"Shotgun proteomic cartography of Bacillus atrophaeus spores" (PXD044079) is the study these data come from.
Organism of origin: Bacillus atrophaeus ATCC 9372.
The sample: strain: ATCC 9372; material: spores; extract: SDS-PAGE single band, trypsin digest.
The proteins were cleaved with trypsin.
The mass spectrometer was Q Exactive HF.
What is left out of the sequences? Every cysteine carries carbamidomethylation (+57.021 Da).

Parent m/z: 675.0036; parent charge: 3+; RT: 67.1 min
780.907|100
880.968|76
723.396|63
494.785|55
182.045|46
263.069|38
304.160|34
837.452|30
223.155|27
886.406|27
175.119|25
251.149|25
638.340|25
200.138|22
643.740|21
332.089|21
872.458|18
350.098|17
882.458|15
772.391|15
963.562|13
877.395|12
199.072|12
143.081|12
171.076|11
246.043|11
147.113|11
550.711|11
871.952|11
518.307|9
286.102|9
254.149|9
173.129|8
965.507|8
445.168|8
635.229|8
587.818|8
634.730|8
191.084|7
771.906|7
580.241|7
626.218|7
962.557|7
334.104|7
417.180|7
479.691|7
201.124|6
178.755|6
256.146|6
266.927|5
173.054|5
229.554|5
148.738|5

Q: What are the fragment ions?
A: 173.054 (internal DG), 173.129 (internal SI-CO), 175.119 (y1), 199.072 (b2-CH4SO), 201.124 (internal SI), 263.069 (b2), 286.102 (b3-CH4SO), 332.089 (b3-H2O), 350.098 (b3), 445.168 (b4-H2O), 494.785 (y8++), 518.307 (y4), 587.818 (y10++), 635.229 (b6), 638.340 (y11++), 723.396 (y13++), 771.906 (y14-H2O++), 772.391 (y14-NH3++), 780.907 (y14++), 837.452 (y15++), 871.952 (y16-H2O++), 872.458 (y16-NH3++), 880.968 (y16++)

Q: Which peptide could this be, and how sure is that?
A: DM(ox)SIDGITADGKREPVFR
Confidence: high, 99%

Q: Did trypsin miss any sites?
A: 2 left uncut: after K12 and R13.

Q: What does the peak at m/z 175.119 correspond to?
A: The peak at m/z 175.119 is assigned to y1, which represents the last residue (R), charge 1+.

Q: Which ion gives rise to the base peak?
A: The signal at m/z 780.907 is annotated y14++: the last 14 residues (DGITADGKREPVFR), charge 2+.